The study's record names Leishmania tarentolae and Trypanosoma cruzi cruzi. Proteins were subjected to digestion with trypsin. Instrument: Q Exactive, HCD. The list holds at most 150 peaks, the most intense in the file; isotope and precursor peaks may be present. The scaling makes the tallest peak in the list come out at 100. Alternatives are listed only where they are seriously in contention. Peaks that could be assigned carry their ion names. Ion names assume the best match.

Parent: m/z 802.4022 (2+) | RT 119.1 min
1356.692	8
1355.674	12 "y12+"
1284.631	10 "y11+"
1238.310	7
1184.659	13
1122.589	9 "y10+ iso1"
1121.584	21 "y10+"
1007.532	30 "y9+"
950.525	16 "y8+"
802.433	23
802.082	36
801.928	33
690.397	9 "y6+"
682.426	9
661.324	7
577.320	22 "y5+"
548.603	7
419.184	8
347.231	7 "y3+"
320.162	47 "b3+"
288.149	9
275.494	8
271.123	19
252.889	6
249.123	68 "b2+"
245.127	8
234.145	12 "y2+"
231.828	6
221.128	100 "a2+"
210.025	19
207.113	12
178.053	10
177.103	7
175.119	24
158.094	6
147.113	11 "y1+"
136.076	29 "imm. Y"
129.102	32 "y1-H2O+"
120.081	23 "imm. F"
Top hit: TFAYNGPYITELSK
Posterior probability: 0.99
PTMs: none
Molecular formula: C75H110N16O23
Calculated monoisotopic mass: 1602.7930 Da
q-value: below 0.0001
Organism: Leishmania tarentolae
Measured neutral mass: 1602.790 Da
Order not shown by the fragments: T1-F2, P7-Y8, T10-E11